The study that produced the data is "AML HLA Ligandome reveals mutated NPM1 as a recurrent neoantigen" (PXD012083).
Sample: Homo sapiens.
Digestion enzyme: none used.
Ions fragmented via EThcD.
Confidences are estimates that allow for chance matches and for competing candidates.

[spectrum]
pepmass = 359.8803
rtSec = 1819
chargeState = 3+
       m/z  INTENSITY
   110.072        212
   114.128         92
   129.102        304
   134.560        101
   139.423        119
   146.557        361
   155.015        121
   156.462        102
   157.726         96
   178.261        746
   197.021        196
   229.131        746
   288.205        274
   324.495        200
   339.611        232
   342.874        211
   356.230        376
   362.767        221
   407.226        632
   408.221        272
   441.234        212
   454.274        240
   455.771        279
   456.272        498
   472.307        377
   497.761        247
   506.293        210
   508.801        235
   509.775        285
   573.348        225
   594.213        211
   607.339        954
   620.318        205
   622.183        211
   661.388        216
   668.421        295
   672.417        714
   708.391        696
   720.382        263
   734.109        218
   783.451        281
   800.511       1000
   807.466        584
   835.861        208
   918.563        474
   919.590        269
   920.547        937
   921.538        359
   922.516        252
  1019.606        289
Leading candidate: SSSKVTTVLR (prob. 0.99)
PTMs: none | Chemical formula: C45H84N14O16 | Calculated monoisotopic mass: 1076.6190 Da | Cleavages seen: 7 of 9 | Protein match: Histone deacetylase complex subunit SAP130 (SAP130, Q9H0E3) | Position in protein: 241-250 | Organism: Homo sapiens | Measured neutral mass: 1076.619 Da
Peak assignments:
- y2, 288.205
- z4, 472.307
- z5, 573.348
- z6, 672.417
- z7, 800.511
- c4, 407.226
- c5, 506.293
- c6, 607.339
- c7, 708.391
- c8, 807.466
- c9, 920.547